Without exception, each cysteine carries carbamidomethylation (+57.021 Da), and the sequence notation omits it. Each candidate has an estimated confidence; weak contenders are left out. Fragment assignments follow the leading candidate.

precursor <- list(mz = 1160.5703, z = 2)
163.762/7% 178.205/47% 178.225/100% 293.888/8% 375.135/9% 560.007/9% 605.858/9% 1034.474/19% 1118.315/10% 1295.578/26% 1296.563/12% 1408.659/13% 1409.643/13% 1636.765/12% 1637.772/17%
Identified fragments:
y9	1034.474
y11	1295.578
y12	1408.659
y14	1636.765
y14 13C	1637.772
Assignment: EK[+114.0429]VNVDIINFGEEEVNTEK
Confidence: tentative, 60%

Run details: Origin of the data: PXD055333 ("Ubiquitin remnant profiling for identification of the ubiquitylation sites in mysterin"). The biological material was derived from Homo sapiens. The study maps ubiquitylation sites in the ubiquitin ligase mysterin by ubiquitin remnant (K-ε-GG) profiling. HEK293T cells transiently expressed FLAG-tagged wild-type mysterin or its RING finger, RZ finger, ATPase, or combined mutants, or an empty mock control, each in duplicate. Conditions of this sample: strain: HEK293T; material: cells; genotype: mysterin wild type overexpression; extract: K-ε-GG ubiquitin remnant peptide enrichment. The digesting enzyme was trypsin. Note that the data were acquired on Orbitrap Fusion Lumos with HCD fragmentation.